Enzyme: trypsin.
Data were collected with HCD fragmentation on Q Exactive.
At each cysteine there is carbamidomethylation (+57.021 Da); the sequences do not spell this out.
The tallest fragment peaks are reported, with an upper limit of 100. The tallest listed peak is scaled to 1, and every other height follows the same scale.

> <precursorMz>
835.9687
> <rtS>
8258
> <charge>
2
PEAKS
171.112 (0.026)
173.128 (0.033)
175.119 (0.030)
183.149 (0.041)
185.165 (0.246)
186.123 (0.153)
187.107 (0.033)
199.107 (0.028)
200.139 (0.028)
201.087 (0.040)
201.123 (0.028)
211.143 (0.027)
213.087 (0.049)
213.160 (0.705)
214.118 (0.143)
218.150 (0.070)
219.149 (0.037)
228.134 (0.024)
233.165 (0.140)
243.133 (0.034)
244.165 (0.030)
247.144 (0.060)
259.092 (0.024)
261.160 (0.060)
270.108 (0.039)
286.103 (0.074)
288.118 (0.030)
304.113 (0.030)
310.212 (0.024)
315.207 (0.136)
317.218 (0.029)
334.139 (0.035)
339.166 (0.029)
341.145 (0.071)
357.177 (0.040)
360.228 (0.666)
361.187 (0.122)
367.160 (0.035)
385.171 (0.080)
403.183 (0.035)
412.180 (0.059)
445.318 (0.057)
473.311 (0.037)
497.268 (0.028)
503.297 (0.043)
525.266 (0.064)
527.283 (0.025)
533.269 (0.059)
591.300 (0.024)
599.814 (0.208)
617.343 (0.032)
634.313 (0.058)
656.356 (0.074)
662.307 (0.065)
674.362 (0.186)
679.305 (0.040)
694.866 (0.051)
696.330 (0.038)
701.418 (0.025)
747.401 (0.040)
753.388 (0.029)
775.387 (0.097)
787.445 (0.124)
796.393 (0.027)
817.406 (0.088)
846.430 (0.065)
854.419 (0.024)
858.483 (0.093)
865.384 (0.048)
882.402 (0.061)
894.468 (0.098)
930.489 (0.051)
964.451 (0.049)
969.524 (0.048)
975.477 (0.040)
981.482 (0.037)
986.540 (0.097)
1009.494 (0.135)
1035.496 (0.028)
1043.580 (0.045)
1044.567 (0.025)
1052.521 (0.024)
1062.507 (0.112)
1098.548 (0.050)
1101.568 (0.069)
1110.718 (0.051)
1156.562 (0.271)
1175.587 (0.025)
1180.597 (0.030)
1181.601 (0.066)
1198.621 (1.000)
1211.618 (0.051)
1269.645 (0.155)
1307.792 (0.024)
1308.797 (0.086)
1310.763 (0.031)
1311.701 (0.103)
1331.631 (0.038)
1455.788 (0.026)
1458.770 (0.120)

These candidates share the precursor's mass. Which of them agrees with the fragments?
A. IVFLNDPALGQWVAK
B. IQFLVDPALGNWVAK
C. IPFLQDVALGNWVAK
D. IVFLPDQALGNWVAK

It's D: IVFLPDQALGNWVAK. The counts of b and y ions that match are 11 for A, 7 for B, 8 for C and 17 for D.

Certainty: 99%
Fragment matches: y2 (218.150), y3 (317.218), y4 (503.297), y5 (617.343), y6 (674.362), y7 (787.445), y8 (858.483), y9 (986.540), y10 (1101.568), y11 (1198.621), y11^2+ (599.814), y12 (1311.701), y12^2+ (656.356), y13 (1458.770), b2 (213.160), b3 (360.228), b4 (473.311), y2-H2O (200.139), y2-NH3 (201.123), y11-NH3 (1181.601), y11-NH3^2+ (591.300), a2 (185.165), a4 (445.318), int LG (171.112), int LP-CO (183.149), int LP (211.143), int PD (213.087), int VF-CO (219.149), int FL-CO (233.165), int VF (247.144), int FL (261.160), int PDQ (341.145), int PDQA (412.180), int PDQAL (525.266)